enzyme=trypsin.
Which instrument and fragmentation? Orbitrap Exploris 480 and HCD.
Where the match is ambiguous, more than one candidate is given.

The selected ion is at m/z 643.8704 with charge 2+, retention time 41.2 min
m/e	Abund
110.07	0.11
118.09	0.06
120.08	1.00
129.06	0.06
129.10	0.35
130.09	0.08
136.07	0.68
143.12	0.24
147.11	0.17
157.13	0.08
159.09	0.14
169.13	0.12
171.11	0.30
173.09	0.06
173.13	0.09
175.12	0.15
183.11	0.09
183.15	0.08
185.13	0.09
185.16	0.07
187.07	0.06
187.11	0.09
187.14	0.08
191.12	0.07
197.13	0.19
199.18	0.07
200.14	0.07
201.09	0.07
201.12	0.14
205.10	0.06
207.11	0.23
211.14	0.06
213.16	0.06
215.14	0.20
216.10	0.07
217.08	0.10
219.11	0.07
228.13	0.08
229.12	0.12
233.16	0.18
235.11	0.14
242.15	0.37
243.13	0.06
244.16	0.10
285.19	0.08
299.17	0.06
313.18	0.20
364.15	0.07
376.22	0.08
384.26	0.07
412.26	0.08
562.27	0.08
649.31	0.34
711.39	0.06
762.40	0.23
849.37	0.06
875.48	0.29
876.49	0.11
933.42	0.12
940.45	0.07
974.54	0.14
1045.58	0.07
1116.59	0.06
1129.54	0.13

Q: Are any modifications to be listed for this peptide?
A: No reportable modification.

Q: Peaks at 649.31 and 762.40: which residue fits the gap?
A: Spacing 113.09 -> leucine or isoleucine (L/I), residue mass 113.08.

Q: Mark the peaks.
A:
y1	147.11
y3	376.22
y6	649.31
y7	762.40
y8	875.48
y10	1045.58
b2	171.11
b3	242.15
b4	299.17
b5	412.26
y1-H2O	129.10
y1-NH3	130.09
a2	143.12
a5	384.26

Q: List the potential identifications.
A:
  GLAGLLLGSETQK (very strong, 99%)

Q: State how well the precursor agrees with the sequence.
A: Since the calculated m/z is 643.8694, the error works out to +1.6 ppm.

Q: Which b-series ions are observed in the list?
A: b2, b3, b4 and b5.